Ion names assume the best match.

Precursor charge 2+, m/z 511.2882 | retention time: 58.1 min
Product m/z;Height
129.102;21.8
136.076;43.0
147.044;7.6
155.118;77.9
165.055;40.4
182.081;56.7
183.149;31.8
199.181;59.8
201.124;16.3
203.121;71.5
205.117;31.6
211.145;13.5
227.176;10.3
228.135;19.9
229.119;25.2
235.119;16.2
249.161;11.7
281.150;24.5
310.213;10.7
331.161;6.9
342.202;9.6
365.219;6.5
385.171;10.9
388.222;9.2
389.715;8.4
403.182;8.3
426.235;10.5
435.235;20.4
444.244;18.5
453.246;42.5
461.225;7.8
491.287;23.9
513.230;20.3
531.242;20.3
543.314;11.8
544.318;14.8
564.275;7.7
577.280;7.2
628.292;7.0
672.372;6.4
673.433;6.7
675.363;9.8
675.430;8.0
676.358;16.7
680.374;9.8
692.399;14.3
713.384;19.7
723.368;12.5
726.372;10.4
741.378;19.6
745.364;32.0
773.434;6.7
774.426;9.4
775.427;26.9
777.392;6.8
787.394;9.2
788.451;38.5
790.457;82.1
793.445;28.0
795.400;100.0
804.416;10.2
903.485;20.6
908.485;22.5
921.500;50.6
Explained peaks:
453.246,y4
680.374,y6 +VQ
795.400,y7 +D
908.485,y8 +L
227.176,b2 +LL
342.202,b3 +D
201.124,y2-H2O
435.235,y4-H2O
564.275,y5-NH3
777.392,y7-H2O
199.181,a2
Candidate sequences:
- LLDVQPHTV (prob. 0.99)
Chemical formula: C46H76N12O14
Calculated mass: 1020.5604 Da
Error: +1.4 ppm
Backbone bonds with an ion: 4 of 8
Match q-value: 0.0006
From protein: MAGUK p55 subfamily member 7 (MPP7, Q5T2T1)
Protein positions: 463-471
Taxon: Homo sapiens
Neutral mass: 1020.562 Da
Order not fixed by the main ion series: V4-Q5, P6-V9
Probably mixed in: ATETQPIVY (2+, m/z 511.26): y1 182.081, y2 281.150, b4 403.182, y4 491.287, b5 531.242, b6 628.292, b7 741.378

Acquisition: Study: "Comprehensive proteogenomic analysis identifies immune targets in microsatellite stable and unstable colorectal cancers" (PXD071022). The sample was taken from Homo sapiens. Recorded for this sample: material: primary tumor tissue (large intestine); clinical group: mucinous adenocarcinoma; extract: HLA class I peptides (W6/32 immunoprecipitation). Protease digestion: not performed. Analysis was carried out on Orbitrap Ascend.